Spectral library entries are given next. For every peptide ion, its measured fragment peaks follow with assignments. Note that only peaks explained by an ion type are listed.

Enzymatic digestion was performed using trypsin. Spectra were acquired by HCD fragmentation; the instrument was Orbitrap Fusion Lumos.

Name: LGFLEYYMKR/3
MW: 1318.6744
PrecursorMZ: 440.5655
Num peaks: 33
102.055 5 imm(E)
104.053 3 imm(M)
120.081 100 imm(F)
136.076 92 imm(Y)
143.118 14 a2
171.113 15 b2
175.119 25 y1
177.103 52 internal-GF-CO
205.098 20 internal-GF
215.140 17 internal-LE-CO
233.166 28 internal-FL-CO
243.135 20 internal-LE
260.143 3 internal-MK
261.160 9 internal-FL
299.164 4 y4++
303.215 9 y2
318.182 18 b3
372.178 3 y5-NH3++
380.695 13 y5++
390.204 3 internal-FLE
434.256 18 y3
436.212 15 y6-H2O++
445.217 11 y6++
447.225 5 internal-GFLE
501.759 29 y7++
575.293 9 y8++
597.320 36 y4
603.804 27 y9++
743.356 3 y5-NH3
760.383 65 y5
871.414 6 y6-H2O
889.425 62 y6
1002.509 24 y7
Conf.: 99%

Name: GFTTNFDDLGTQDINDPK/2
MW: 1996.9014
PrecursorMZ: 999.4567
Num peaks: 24
120.081 41 imm(F)
129.102 68 y1-H2O
130.086 18 y1-NH3
147.113 46 y1
177.102 27 a2
205.097 13 b2
226.155 12 y2-H2O
244.166 100 y2
278.154 19 a3
288.135 16 b3-H2O
306.145 15 b3
343.162 14 internal-DIN
363.167 16 internal-TNF
389.183 18 b4-H2O
473.237 20 y4
586.322 19 y5
651.281 11 b6-NH3
701.346 14 y6
930.451 12 y8
969.462 17 y9-H2O
987.474 55 y9
1100.554 25 y10
1215.584 15 y11
1330.613 25 y12
Conf.: 99%

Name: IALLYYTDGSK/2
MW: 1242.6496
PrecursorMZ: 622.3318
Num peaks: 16
86.097 100 imm(L/I)
129.103 50 y1-H2O
130.087 8 y1-NH3
136.076 32 imm(Y)
147.113 16 y1
157.134 36 a2
185.129 47 b2
291.167 10 y3
298.214 41 b3
406.195 4 y4
507.243 11 y5
670.307 23 y6
833.369 51 y7
946.456 29 y8
1059.537 15 y9
1130.574 4 y10
Conf.: 99%

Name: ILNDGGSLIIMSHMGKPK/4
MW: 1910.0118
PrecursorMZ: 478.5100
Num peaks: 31
104.053 7 imm(M)
110.072 14 imm(H)
129.103 38 y1-H2O
130.087 11 y1-NH3
147.113 23 y1
199.181 100 a2
226.156 8 y2-H2O
227.176 48 b2
230.078 8 internal-DGG
244.167 28 y2
314.209 12 internal-SLI
349.196 10 y6++
392.712 16 y7++
429.284 10 y4
449.227 7 y8-H2O++
456.247 7 b4
458.233 40 y8++
505.769 8 y9-H2O++
514.775 70 y9++
560.324 11 y5
571.317 43 y10++
627.859 7 y11++
628.361 8 y11++ 13C
639.312 15 b7-H2O
640.301 11 b7-NH3
657.323 10 b7
697.384 9 y6
753.387 6 b8-NH3
784.416 23 y7
915.456 23 y8
1028.540 8 y9
Conf.: 99%